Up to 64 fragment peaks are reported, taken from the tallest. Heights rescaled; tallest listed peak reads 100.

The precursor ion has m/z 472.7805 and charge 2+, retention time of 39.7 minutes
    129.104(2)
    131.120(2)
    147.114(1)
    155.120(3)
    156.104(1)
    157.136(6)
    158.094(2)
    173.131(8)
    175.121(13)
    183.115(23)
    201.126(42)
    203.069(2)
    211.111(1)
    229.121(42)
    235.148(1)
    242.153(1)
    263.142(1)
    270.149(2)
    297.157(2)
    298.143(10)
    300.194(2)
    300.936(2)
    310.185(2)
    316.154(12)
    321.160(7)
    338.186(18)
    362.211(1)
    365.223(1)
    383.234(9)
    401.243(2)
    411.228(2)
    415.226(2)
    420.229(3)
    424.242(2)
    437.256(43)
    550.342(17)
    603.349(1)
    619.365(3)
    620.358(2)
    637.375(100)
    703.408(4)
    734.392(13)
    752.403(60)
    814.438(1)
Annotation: 147.114 is y1 | 362.211 is y3 | 703.408 is y6 | 242.153 is b2 | 129.104 is y1-H2O | 814.438 is y7-NH3
Assignment: LQDILSQK
Est. probability: 80%

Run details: Sample details: material: bacterial cells; medium: meat simulation medium; time: exponential growth phase. Proteins were cut into peptides with trypsin. Mass spectrometer: Q Exactive HF-X. Fragmentation method: HCD.